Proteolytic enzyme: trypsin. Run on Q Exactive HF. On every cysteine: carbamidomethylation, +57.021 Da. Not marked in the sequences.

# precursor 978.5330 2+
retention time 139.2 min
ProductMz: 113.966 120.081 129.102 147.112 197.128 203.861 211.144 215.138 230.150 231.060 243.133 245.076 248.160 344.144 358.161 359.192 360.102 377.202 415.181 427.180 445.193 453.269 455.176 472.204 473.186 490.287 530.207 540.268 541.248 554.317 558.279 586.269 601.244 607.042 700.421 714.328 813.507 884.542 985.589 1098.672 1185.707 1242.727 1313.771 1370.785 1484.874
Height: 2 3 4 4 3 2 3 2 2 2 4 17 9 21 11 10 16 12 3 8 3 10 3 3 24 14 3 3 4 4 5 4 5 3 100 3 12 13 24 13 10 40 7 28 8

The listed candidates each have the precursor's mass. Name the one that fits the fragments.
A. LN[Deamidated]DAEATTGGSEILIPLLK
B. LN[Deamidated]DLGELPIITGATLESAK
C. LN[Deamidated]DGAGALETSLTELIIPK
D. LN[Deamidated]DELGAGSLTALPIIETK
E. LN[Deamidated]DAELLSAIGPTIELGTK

Pick D, LN[Deamidated]DELGAGSLTALPIIETK.

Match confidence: very likely
Ions assigned: 700.421 [y6] | 1242.727 [y12] | 1370.785 [y14] | 473.186 [b4] | 985.589 [y9] | 344.144 [b3] | 245.076 [internal-DE] | 360.102 [internal-N[Deamidated]DE] | 490.287 [y4] | 884.542 [y8] | 1098.672 [y10] | 377.202 [y3] | 813.507 [y7] | 358.161 [internal-DEL] | 359.192 [y3-H2O] | 453.269 [internal-PIIE] | 1185.707 [y11] | 248.160 [y2] | 1313.771 [y13] | 558.279 [a5] | 147.112 [y1] | 586.269 [b5] | 243.133 [internal-EL] | 129.102 [y1-H2O] | 554.317 [internal-PIIET] | 445.193 [a4] | 714.328 [b7] | 211.144 [internal-LP] | 455.176 [b4-H2O] | 197.128 [internal-LT-H2O] | 415.181 [internal-DELG] | 230.150 [y2-H2O] | 231.060 [internal-N[Deamidated]D] | 215.138 [internal-LT]